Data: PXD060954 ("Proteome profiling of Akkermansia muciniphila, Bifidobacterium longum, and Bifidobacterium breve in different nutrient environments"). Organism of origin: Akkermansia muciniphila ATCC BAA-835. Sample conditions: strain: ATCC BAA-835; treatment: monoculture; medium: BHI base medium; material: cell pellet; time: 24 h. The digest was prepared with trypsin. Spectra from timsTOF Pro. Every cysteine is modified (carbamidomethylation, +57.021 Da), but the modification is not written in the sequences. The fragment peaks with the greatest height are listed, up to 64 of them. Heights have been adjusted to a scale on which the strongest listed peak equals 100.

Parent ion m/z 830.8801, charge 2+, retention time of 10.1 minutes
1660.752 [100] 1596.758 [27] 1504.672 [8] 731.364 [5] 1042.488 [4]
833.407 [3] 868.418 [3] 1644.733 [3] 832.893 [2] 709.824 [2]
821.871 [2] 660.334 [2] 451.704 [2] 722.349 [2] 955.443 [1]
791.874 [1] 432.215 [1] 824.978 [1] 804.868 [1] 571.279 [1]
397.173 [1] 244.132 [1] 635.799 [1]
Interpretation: GVSM[Oxidation]EVSSHALDQER
Match confidence: 0.99
Modifications: oxidation on M4 | Molecular formula: C66H109N21O27S | Theoretical neutral mass: 1659.7522 Da | Share of listed intensity explained: 74% | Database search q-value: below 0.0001 | Source protein: UDP-N-acetylmuramoyl-L-alanyl-D-glutamate--2,6-diaminopimelate ligase (murE, B2UPL3) | Position in protein: 176-190 | Residues the ladder does not order: G1-V2, L11-D12, Q13-R15
Marked peaks:
* 244.13 = b3
* 432.22 = y3
* 571.28 = y10^2
* 635.80 = y11^2
* 660.33 = y5
* 731.36 = y6
* 821.87 = parent-H2O^2
* 868.42 = y7
* 955.44 = y8
* 1042.49 = y9
* 1504.67 = y13
* 1660.75 = parent